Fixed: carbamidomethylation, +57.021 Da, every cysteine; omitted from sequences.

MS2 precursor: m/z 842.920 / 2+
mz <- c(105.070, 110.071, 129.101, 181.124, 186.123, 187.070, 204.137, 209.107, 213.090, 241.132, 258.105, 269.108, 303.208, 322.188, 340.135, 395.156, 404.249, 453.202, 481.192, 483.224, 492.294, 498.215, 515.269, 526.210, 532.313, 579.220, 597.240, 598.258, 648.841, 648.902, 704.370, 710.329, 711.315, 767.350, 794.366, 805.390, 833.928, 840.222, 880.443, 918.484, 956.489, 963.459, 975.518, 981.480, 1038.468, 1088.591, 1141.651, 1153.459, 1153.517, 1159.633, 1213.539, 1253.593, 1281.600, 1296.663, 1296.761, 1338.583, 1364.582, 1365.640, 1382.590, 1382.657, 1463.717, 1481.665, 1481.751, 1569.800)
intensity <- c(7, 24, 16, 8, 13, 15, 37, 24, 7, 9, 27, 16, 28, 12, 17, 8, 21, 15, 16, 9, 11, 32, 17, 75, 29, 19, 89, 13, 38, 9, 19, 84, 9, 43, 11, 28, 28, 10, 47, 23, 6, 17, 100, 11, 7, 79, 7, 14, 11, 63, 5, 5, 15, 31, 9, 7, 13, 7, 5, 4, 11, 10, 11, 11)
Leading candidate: DAAMHALGLTGDQTVGK (confidence 0.99)
Modified residues: none
Chemical formula: C70H117N21O25S
Intensity explained: 76%
Bond coverage: 14 of 16
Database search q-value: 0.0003
Measured neutral mass: 1683.825 Da
Peak assignments: 110.071 H immonium, 129.101 y1-H2O, 186.123 y2-H2O, 187.070 b2, 204.137 y2, 258.105 b3, 269.108 MH internal, 303.208 y3, 322.188 HAL internal, 404.249 y4, 498.215 a5, 526.210 b5, 532.313 y5, 597.240 b6, 648.841 y13^2+, 704.370 y7, 710.329 b7, 767.350 b8, 805.390 y8, 833.928 precursor-H2O^2+, 880.443 b9, 918.484 y9, 963.459 b10-H2O, 975.518 y10, 981.480 b10, 1088.591 y11, 1153.517 b12, 1159.633 y12, 1253.593 a13, 1281.600 b13, 1382.657 b14, 1463.717 b15-H2O, 1481.751 y15-NH3, 1569.800 y16

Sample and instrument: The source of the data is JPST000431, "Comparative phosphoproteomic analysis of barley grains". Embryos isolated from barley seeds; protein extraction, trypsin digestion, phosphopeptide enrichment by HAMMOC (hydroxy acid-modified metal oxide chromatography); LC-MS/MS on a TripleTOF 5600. Sample details: organism: Hordeum vulgare; material: seed embryo; extract: phosphopeptide enrichment (HAMMOC). The proteins underwent trypsin digestion. MS/MS acquired on TripleTOF 5600.